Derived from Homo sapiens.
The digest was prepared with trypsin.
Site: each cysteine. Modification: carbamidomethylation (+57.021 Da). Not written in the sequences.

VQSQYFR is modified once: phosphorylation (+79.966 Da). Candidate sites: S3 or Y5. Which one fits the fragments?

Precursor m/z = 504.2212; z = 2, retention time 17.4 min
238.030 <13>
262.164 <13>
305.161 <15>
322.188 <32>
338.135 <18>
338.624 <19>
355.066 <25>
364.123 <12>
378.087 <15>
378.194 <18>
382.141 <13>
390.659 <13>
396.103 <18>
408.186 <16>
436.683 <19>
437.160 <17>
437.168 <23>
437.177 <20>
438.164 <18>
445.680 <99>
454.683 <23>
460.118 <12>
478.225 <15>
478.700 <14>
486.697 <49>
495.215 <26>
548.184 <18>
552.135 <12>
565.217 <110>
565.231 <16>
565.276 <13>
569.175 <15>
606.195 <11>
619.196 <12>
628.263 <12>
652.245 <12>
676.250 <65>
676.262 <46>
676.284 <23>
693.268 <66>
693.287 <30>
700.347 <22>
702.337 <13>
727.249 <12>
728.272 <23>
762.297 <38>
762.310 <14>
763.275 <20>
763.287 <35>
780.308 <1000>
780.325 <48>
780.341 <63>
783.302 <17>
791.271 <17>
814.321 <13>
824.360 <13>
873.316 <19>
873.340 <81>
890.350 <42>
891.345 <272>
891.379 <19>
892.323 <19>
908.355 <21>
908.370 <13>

Site assignment: Y5 (VQSQY[Phospho]FR). Judged by y3 at 565.217 and y4 at 693.268, the fit is to Y5 and not to S3.

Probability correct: 99%
Fragment matches: 305.161 is y2-NH3, 322.188 is y2, 338.624 is y4-NH3++, 382.141 is y5-NH3++, 390.659 is y5++, 445.680 is y6-H2O++, 454.683 is y6++, 495.215 is p-H2O++, 548.184 is y3-NH3, 565.217 is y3, 606.195 is internal SQY[Phospho]F, 676.250 is y4-NH3, 693.268 is y4, 762.297 is y5-H2O, 763.275 is y5-NH3, 780.308 is y5, 890.350 is y6-H2O, 891.345 is y6-NH3, 908.370 is y6